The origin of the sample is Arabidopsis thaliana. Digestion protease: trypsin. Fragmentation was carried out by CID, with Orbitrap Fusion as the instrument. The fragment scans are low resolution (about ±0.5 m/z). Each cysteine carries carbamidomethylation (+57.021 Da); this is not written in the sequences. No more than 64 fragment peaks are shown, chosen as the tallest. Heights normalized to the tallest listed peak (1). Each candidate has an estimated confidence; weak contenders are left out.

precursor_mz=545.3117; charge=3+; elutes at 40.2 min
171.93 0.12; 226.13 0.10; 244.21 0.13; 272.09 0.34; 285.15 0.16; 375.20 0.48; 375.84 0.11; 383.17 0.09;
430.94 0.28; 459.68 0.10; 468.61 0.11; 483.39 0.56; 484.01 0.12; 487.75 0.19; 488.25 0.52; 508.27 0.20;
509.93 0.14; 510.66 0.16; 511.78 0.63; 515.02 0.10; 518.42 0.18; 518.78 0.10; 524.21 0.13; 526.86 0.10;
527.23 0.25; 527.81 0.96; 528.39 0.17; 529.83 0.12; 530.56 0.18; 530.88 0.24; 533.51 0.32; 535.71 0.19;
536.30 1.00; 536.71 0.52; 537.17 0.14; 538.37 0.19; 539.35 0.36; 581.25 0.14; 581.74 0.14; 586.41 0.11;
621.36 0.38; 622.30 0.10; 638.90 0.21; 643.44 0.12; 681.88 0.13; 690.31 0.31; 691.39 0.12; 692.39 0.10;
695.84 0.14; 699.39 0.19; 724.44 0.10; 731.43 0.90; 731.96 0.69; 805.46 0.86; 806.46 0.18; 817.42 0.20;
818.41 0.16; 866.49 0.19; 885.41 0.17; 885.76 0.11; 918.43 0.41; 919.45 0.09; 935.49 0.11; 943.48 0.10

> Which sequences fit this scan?
TAGKDLIADKLTYPK [99%]

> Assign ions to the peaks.
731.43: y13^2+
511.78: y14^3+
488.25: y13^3+
375.20: y6^2+
621.36: y5
539.35: precursor-H2O^3+
638.90: y11^2+
508.27: y4
699.39: b7
885.41: b9
581.25: y10^2+
695.84: b13^2+
244.21: y2
586.41: b6
468.61: y8^2+
935.49: y8
226.13: y2-H2O
622.30: y5 isotope

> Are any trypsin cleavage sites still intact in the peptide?
2 in total, after K4 and K10.

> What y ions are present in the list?
y2, y4, y5, y6, y8, y10, y11, y13 and y14.

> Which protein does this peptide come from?
Heterodimeric geranylgeranyl pyrophosphate synthase large subunit 1, chloroplastic (GGPPS1, P34802), residues 312 to 326; the same sequence is also encoded elsewhere (other genes: 6).

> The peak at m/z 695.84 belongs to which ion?
The identity of the m/z 695.84 peak is b13^2+: the first 13 residues (TAGKDLIADKLTY), charge 2+.